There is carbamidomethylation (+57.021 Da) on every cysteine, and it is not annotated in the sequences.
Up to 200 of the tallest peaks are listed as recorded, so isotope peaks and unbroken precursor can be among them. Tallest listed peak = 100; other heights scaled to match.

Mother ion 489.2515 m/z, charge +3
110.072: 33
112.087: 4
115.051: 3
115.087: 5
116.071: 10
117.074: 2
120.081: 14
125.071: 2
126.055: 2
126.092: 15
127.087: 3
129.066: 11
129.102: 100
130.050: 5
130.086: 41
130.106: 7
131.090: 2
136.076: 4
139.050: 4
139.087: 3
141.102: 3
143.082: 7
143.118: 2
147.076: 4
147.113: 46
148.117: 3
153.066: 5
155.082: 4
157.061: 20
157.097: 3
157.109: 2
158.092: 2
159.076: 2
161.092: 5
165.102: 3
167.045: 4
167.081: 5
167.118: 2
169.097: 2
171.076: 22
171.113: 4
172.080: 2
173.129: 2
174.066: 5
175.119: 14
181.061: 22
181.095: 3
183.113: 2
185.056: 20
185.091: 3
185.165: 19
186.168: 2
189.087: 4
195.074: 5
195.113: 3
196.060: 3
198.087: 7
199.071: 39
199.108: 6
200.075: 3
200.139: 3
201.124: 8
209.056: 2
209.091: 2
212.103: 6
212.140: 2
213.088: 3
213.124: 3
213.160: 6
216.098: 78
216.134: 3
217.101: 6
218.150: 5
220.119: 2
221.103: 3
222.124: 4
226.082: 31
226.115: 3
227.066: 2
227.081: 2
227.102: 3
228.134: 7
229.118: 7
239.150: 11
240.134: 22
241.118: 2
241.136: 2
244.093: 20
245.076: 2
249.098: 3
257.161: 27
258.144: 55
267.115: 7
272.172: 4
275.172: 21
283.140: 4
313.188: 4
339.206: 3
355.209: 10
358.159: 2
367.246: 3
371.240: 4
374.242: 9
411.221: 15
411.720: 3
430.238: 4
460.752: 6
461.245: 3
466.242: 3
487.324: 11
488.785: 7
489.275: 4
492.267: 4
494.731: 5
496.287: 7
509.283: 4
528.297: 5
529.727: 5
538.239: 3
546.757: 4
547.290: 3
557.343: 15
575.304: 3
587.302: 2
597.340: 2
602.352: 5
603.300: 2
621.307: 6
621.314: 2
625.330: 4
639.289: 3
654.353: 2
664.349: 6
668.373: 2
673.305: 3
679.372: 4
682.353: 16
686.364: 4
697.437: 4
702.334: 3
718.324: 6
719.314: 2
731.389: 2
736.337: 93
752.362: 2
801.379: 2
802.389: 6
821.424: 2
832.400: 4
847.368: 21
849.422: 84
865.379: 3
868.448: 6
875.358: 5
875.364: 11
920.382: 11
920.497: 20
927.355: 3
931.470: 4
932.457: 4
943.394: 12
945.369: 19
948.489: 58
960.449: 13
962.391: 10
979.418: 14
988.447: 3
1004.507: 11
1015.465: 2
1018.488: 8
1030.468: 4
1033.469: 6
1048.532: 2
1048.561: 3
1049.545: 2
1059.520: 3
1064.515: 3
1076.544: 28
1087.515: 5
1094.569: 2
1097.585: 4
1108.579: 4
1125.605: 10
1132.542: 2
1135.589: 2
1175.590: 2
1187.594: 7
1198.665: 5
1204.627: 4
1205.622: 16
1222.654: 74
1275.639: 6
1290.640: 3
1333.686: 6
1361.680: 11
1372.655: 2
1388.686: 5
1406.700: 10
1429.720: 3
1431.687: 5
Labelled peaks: y1 +K 147.113; y2 +Q 275.172; y3 +V 374.242; y4 +L 487.324; y5 +D 602.352; y6 +E 731.389; y7 +H 868.448; y9 +TR 1125.605; y10 +P 1222.654; b2 +NE 244.093; b8 979.418; b9^2 +L 546.757; y1-H2O 129.102; y1-NH3 130.086; y2-H2O 257.161; y2-NH3 258.144; y9-NH3 1108.579; y10-NH3 1205.622; y11-H2O 1333.686; b2-H2O 226.082; b2-NH3 227.066; b6-NH3 718.324; b7-NH3 847.368; b8-NH3 962.391; b9-NH3^2 538.239; a2 216.098; int. PTR 355.209; int. EDL 358.159; int. PTRH 492.267; int. PTRHE 621.307; int. PTRHED 736.337; H immonium 110.072; R-NH3 immonium 112.087; y1-H2O isotope 130.106; y1-NH3 isotope 131.090; y1 isotope 148.117; a2 isotope 217.101
Possible peptides: {"NEPTRHEDLVQK": "99%"}
Theoretical neutral mass: 1464.7321 Da
Explained intensity: 43%
Residues whose order the peaks leave open: N1-E2, T4-R5

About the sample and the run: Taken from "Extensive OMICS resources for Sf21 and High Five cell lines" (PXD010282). The study covers Spodoptera frugiperda and Trichoplusia ni. Sample conditions: strain: Sf21; material: cells; extract: tryptic peptides, high pH reversed-phase prefractionated; method: MaxQuant Andromeda peak list, HCD FTMS. Cleavage enzyme: trypsin. Fragment m/z values are singly charged equivalents where a charge could be assigned, and as recorded otherwise.